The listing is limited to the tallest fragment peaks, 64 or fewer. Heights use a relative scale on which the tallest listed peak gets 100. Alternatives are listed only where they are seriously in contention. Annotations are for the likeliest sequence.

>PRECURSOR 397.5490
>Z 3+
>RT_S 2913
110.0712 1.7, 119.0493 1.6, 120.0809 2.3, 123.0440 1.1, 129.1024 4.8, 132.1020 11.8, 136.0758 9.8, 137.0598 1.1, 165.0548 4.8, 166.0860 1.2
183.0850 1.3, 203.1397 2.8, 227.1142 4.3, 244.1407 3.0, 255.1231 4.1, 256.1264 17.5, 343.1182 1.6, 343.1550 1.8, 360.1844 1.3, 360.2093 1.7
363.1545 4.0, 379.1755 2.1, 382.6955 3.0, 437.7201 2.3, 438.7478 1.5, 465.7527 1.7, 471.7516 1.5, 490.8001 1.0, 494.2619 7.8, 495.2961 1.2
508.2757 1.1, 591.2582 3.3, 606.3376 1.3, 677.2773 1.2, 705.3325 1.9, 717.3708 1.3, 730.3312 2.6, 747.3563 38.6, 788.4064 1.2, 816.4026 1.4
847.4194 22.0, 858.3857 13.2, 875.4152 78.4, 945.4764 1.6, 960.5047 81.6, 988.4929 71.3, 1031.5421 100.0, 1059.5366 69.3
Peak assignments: 132.1020 = y1, 203.1397 = y2, 227.1142 = b2-NH3, 244.1407 = b2, 591.2582 = b5, 730.3312 = b6-NH3, 747.3563 = b6, 847.4194 = a7, 858.3857 = b7-NH3, 875.4152 = b7, 960.5047 = a8, 988.4929 = b8, 1031.5421 = a9, 1059.5366 = b9
Rank 1: SRMSERQLAL, 0.99
Mods: none | Precursor error: +1.2 ppm | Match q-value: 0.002 | Precursor neutral mass: 1189.625 Da

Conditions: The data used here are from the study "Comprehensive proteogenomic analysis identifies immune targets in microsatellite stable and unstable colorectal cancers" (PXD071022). This sample is of Homo sapiens origin. Conditions of this sample: material: primary tumor tissue (colon); clinical group: colorectal adenocarcinoma; extract: HLA class I peptides (W6/32 immunoprecipitation). A protease was not used on the sample before the peptides were measured. Instrument used: Orbitrap Ascend.